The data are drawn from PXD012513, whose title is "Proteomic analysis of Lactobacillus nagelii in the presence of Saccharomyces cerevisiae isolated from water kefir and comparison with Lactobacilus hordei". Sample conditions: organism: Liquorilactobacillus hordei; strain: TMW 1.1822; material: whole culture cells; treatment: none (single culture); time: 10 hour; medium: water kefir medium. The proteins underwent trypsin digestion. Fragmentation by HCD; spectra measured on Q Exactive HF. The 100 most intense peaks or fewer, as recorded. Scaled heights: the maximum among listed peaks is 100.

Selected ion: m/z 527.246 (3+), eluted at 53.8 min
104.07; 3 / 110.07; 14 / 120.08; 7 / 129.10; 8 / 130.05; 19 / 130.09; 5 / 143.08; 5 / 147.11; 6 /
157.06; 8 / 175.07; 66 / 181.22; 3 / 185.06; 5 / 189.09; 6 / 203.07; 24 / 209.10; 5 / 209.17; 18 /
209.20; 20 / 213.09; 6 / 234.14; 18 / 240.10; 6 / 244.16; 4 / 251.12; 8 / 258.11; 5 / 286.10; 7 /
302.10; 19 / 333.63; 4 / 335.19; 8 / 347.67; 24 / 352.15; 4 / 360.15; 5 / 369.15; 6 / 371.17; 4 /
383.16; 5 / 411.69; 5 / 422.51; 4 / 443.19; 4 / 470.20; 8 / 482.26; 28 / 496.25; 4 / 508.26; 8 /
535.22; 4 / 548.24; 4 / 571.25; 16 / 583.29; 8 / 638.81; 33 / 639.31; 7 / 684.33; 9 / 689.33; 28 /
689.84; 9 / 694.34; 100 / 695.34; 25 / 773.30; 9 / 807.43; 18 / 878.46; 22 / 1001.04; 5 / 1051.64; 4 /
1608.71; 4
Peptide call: DSTSSSHAIPDFTSK
Confidence: secure, 99%
Alternatives: none found
Modifications: none | Chemical formula: C66H102N18O27 | Calculated monoisotopic mass: 1578.7162 Da | Intensity explained: 69% | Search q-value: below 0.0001 | Protein: Glutamyl-tRNA(Gln) amidotransferase subunit A (gatA, A0A3Q8C8M1) | Protein positions: 235-249 | Protein's organism: Liquorilactobacillus hordei | Order not shown by the fragments: D1-S2, P10-D11
Peaks accounted for:
110.07	Imm-H
120.08	Imm-F
129.10	y1-H2O+
130.09	y1-NH3+
147.11	y1+
175.07	a2+
185.06	b2-H2O+
189.09	internal ST
203.07	b2+
209.10	internal HA
213.09	internal PD
234.14	y2+
286.10	b3-H2O+
335.19	y3+
347.67	y6++
482.26	y4+
508.26	y9++
638.81	y12++
639.31	y12++ isotope
689.33	y13++
689.84	y13++ isotope
694.34	y6+
695.34	y6+ isotope
773.30	b8+
807.43	y7+
878.46	y8+